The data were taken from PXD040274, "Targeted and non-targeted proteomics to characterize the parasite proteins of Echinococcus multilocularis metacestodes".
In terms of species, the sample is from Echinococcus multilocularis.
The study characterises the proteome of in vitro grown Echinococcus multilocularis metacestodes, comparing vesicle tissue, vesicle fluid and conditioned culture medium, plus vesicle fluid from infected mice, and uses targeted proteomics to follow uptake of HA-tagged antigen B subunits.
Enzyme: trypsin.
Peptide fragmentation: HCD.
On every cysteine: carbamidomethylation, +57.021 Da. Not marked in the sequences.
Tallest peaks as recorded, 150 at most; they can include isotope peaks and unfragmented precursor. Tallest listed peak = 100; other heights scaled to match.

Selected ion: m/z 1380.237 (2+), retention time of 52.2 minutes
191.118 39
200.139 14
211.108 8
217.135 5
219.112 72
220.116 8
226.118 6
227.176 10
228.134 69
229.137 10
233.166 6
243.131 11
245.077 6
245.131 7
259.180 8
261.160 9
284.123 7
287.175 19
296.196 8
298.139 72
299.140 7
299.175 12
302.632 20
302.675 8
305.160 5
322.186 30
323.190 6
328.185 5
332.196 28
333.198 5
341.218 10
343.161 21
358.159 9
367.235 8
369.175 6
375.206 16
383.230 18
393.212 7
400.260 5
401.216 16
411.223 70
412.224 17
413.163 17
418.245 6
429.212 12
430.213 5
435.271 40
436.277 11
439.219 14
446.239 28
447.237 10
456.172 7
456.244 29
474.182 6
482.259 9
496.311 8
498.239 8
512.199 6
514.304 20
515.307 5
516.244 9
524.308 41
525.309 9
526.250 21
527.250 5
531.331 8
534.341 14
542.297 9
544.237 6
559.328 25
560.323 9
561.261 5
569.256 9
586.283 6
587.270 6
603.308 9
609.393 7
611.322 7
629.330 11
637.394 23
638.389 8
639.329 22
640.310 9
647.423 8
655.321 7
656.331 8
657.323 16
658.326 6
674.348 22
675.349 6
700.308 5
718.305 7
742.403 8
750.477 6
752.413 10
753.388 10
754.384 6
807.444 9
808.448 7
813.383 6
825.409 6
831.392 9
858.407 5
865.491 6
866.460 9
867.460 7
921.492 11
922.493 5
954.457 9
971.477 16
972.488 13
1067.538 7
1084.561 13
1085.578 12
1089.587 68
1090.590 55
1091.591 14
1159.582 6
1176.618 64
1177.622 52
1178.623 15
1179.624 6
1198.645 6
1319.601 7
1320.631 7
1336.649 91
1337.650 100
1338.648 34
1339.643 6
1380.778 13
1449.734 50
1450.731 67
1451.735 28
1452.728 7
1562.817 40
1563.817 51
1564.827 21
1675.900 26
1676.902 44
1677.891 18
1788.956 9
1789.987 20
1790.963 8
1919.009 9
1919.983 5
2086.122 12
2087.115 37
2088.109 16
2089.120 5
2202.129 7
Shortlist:
  AFLNLDPAEIILLCSPANCLVIFR	0.99
Elemental formula: C126H203N31O34S2; Monoisotopic mass: 2758.4550 Da; Matched intensity: 67%; Bond coverage: 17 of 23; Taxon: Echinococcus multilocularis; Neutral mass: 2758.459 Da; Residues the ladder does not order: A1-F2, P7-E9, P16-A17, N18-C19, F23-R24
Interpreted peaks: y2 (322.19) | y3 (435.27) | y4 (534.34) | y5 (647.42) | y7 (921.49) | y9 (1089.59) | y10 (1176.62) | y11 (1336.65) | y12 (1449.73) | y13 (1562.82) | y14 (1675.90) | y18 (2086.12) | b2 (219.11) | b3 (332.20) | b4 (446.24) | b5 (559.33) | b6 (674.35) | b9 (971.48) | b10 (1084.56) | y2-NH3 (305.16) | y3-NH3 (418.25) | y10-NH3 (1159.58) | b4-NH3 (429.21) | b5-NH3 (542.30) | b6-NH3 (657.32) | b7-H2O (753.39) | b8-NH3 (825.41) | b9-NH3 (954.46) | b10-NH3 (1067.54) | a2 (191.12) | a5 (531.33) | DPA internal (284.12) | PAE internal (298.14) | LNL internal (341.22) | NLD internal (343.16) | PAEI internal (411.22) | LNLD internal (456.24) | PAEII internal (524.31) | PAEIIL internal (637.39) | PANCLV internal (655.32) | b2 isotope (220.12) | PAE internal isotope (299.14) | y2 isotope (323.19) | b3 isotope (333.20) | PAEI internal isotope (412.22) | b4-NH3 isotope (430.21) | y3 isotope (436.28) | PAEII internal isotope (525.31) | b6-NH3 isotope (658.33) | b6 isotope (675.35) | b7-H2O isotope (754.38) | y7 isotope (922.49) | b9 isotope (972.49) | y9 isotope (1090.59) | y9 2nd isotope (1091.59) | y10 isotope (1177.62) | y10 2nd isotope (1178.62) | y10 3rd isotope (1179.62) | y11 isotope (1337.65) | y11 2nd isotope (1338.65) | y11 3rd isotope (1339.64) | y12 isotope (1450.73) | y12 2nd isotope (1451.74) | y12 3rd isotope (1452.73) | y13 isotope (1563.82) | y13 2nd isotope (1564.83) | y14 isotope (1676.90) | y14 2nd isotope (1677.89)